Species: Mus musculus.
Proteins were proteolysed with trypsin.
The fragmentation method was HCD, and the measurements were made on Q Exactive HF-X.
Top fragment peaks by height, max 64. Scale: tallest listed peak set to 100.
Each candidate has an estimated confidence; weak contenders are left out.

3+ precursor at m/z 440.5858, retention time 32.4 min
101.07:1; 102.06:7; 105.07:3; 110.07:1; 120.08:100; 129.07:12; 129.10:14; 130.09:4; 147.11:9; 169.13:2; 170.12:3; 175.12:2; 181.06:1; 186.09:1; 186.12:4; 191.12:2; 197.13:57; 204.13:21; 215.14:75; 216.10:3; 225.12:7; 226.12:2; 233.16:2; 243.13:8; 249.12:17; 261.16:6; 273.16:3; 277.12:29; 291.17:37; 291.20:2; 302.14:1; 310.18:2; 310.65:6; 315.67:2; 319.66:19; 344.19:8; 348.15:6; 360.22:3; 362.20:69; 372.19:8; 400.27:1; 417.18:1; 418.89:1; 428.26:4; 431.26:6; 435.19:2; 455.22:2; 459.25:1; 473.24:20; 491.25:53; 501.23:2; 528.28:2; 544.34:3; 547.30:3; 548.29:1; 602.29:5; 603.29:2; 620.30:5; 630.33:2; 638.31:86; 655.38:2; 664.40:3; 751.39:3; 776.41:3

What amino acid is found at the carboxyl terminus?
Lysine, written K.

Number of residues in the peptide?
Number of residues: 12.

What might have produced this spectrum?
AFRTATQLAVNK
Confidence: 0.99

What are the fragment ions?
- 147.11: y_1+ +K
- 261.16: y_2+ +N
- 360.22: y_3+ +V
- 431.26: y_4+ +A
- 544.34: y_5+ +L
- 547.30: b_5+
- 776.41: b_7+ +TQ
- 129.10: y_1-H2O+
- 130.09: y_1-NH3+
- 655.38: y_6-NH3+
- 630.33: b_6-H2O+
- 315.67: b_6-H2O++
- 191.12: a_2+
- 101.07: imm Q
- 120.08: imm F

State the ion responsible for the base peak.
What appears at m/z 120.08 is imm F, namely the immonium ion of phenylalanine.

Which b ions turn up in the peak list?
b5 and b7.

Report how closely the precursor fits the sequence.
The computed m/z is 440.5859; the error is therefore -0.1 ppm.

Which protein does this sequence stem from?
T-complex protein 1 subunit eta (Cct7, P80313), residues 124 to 135.